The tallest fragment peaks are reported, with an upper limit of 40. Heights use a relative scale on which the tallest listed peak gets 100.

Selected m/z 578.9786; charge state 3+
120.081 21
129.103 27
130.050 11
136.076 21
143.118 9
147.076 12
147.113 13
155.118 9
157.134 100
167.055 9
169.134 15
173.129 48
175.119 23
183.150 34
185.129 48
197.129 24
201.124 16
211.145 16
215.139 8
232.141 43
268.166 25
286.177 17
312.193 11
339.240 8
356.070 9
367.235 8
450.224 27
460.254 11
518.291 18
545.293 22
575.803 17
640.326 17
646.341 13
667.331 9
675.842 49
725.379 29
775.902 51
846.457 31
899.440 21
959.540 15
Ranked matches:
1. ALTVAEDRYKQVEGR (99%)
Elemental formula: C74H123N23O25; Monoisotopic mass: 1733.9060 Da; Mass error: +4.6 ppm; Cleavages seen: 9 of 14; Protein match: Putative Outer membrane efflux protein (NITMOv2_4293, A0A0K2GI97); Position in protein: 208-222; Protein's organism: Nitrospira moscoviensis
Matched peaks: {"157.134": "a2", "775.902": "y13++", "675.842": "y11++", "173.129": "internal-TV-CO", "185.129": "b2", "232.141": "y2", "725.379": "y12++", "268.166": "b3-H2O", "197.129": "internal-LT-H2O", "175.119": "y1", "136.076": "immonium Y", "518.291": "y8++", "640.326": "y10++", "286.177": "b3", "575.803": "y9++", "201.124": "internal-TV", "460.254": "y4", "667.331": "y11-NH3++", "215.139": "internal-LT", "367.235": "b4-H2O"}

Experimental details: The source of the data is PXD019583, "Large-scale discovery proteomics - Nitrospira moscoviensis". Species: Nitrospira moscoviensis. The protease used was trypsin. Spectra were acquired on Q Exactive.